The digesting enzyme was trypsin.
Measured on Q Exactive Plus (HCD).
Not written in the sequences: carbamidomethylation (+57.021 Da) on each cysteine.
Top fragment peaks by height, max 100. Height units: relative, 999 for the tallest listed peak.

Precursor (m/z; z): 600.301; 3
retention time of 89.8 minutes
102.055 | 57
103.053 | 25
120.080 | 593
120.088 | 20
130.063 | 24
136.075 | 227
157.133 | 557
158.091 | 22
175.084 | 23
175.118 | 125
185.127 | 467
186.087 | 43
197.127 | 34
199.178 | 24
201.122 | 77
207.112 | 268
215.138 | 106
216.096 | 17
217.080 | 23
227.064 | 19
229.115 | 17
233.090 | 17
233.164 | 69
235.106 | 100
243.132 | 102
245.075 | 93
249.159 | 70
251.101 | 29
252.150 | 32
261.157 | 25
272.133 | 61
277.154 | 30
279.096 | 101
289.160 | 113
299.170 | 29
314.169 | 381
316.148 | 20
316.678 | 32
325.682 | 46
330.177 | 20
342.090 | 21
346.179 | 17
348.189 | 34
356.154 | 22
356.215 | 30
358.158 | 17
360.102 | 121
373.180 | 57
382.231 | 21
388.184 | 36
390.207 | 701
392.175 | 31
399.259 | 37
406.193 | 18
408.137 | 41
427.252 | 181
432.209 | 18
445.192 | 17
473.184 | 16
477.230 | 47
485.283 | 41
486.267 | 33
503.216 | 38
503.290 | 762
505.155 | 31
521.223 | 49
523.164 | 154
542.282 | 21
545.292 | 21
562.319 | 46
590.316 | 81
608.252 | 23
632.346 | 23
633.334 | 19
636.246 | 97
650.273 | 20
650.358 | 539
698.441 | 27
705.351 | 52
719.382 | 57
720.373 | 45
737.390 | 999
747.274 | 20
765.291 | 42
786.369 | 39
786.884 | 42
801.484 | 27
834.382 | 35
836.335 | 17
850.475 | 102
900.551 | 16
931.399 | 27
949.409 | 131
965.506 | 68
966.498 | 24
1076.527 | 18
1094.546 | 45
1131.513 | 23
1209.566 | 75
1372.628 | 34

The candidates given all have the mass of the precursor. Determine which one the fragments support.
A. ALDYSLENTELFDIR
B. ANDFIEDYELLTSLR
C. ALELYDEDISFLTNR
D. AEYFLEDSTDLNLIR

Final answer: C, ALELYDEDISFLTNR. Count the b and y ions that match: 2 for A, 2 for B, 19 for C and 1 for D.

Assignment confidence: 99%
Ions assigned: 737.390 [y6]; 503.290 [y4]; 390.207 [y3]; 120.080 [immonium F]; 157.133 [a2]; 650.358 [y5]; 185.127 [b2]; 314.169 [b3]; 207.112 [internal SF-CO]; 136.075 [immonium Y]; 427.252 [b4]; 523.164 [internal YDED]; 949.409 [b8]; 175.118 [y1]; 360.102 [internal DED]; 289.160 [y2]; 215.138 [internal LT]; 243.132 [internal LE]; 850.475 [y7]; 279.096 [internal YD]; 235.106 [internal SF]; 245.075 [internal DE]; 590.316 [b5]; 201.122 [internal IS]; 1209.566 [y10]; 249.159 [internal LY-CO]; 233.164 [internal FL-CO]; 965.506 [y8]; 272.133 [y2-NH3]; 719.382 [y6-H2O]; 373.180 [y3-NH3]; 102.055 [immonium E]; 521.223 [internal ELYD]; 562.319 [a5]; 325.682 [y5 2+]; 1094.546 [y9]; 485.283 [y4-H2O]; 408.137 [internal YDE]; 399.259 [a4]; 388.184 [internal ELY-H2O]; 834.382 [b7]; 197.127 [internal LT-H2O]; 348.189 [internal ISF]; 1372.628 [y11]; 486.267 [y4-NH3]; 252.150 [y4 2+]; 316.678 [y5-H2O 2+]; 356.215 [internal LEL]; 277.154 [internal LY]; 251.101 [internal YD-CO]; 931.399 [b8-H2O]; 261.157 [internal FL]; 632.346 [y5-H2O]; 217.080 [internal DE-CO]; 1131.513 [b10-H2O]; 158.091 [y1-NH3]; 342.090 [internal DED-H2O]; 316.148 [internal DIS]; 330.177 [internal ISF-H2O]; 227.064 [internal DE-H2O]; 633.334 [y5-NH3]; 1076.527 [y9-H2O]; 406.193 [internal ELY]; 229.115 [internal DI]; 445.192 [internal EDIS]; 358.158 [internal EDI]; 216.096 [internal TN]; 473.184 [internal DEDI]